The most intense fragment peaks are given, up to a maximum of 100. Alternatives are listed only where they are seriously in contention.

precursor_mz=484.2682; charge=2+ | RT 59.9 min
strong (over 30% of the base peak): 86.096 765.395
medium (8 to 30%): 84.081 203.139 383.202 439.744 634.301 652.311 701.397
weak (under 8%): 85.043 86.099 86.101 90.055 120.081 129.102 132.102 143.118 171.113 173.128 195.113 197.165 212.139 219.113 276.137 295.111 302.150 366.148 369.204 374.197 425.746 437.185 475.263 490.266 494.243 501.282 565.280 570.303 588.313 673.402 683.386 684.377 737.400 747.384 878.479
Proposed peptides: {"KM[+15.9949]FAASLLA": "99%"}
Formula: C44H74N10O12S | Calculated monoisotopic mass: 966.5208 Da | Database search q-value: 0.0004 | Organism: Homo sapiens | Order not shown by the fragments: K1-M2, F3-A4
Ions assigned:
ion	m/z
Imm-K-17	84.08
Imm-L/I	86.10
y1	90.06
Imm-F	120.08
y2	203.14
b2-64	212.14
internal FA	219.11
b2	276.14
internal M[+15.9949]F	295.11
internal M[+15.9949]FA	366.15
b7-18(2+)	374.20
b7(2+)	383.20
internal M[+15.9949]FAA	437.19
b8(2+)	439.74
prec-18(2+)	475.26
b4	494.24
b5-64	501.28
b5	565.28
b6-64	588.31
b6-18	634.30
b6	652.31
b7-64	701.40
a7	737.40
b7-18	747.38
b7	765.40
b8	878.48

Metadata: Species of origin: Homo sapiens. Experimental condition: run type: fraction series; strain: SK-N-MC expressing HLA-A*02:01; material: cells; health: Ewing sarcoma; treatment: interferon gamma; dose: 100 IU/mL; time: 24 h; extract: HLA class I peptides (bb7.2 immunoprecipitation); fraction: 6. Protease digestion: not performed. Precursors were fragmented using HCD; instrument: Orbitrap Fusion.